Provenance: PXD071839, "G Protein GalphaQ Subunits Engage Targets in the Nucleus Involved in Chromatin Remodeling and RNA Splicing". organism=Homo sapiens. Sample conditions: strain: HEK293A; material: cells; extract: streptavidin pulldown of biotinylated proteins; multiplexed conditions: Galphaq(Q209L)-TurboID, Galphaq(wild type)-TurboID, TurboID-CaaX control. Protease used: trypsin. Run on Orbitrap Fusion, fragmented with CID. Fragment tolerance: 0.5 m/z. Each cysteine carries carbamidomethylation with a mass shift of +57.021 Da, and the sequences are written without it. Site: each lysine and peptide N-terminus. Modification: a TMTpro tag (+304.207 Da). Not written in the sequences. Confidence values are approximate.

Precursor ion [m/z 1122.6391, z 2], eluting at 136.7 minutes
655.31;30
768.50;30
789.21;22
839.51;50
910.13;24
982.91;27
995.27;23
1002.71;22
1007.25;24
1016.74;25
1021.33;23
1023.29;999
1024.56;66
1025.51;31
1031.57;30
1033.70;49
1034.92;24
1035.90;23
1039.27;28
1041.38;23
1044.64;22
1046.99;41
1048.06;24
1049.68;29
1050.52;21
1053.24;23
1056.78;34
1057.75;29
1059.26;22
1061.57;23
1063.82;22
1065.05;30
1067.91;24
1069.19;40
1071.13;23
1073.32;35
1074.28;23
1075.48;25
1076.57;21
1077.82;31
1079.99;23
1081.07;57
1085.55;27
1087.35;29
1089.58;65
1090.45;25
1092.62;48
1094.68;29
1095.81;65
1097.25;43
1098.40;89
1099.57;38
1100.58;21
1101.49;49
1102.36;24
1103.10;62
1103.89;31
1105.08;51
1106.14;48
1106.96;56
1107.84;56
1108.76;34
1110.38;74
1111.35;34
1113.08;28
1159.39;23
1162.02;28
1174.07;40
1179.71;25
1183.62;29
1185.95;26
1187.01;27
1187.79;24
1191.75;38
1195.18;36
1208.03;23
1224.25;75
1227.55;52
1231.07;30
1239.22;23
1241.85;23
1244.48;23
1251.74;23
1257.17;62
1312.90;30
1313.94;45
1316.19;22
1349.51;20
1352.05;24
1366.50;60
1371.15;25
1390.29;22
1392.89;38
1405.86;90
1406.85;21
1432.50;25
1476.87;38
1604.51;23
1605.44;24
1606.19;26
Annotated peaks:
m/z 1405.86: y9
m/z 839.51: b5
m/z 1476.87: y10
m/z 655.31: b3
m/z 768.50: b4
m/z 1179.71: b8
m/z 1251.74: y7
Best candidate: NVHLAPGWLMQLEK
Probability correct: 90%
Lower-ranked matches: -
Modified residues: only the fixed ones | Formula: C91[13C]14H168N22[15N]4O25S | Monoisotopic mass: 2243.2746 Da | Precursor error: -4.9 ppm | Explained intensity: 6% | Cleavages seen: 5 of 13 | Protein: Cytoplasmic dynein 1 heavy chain 1 (DYNC1H1, Q14204) | Species: Homo sapiens | Neutral mass: 2243.264 Da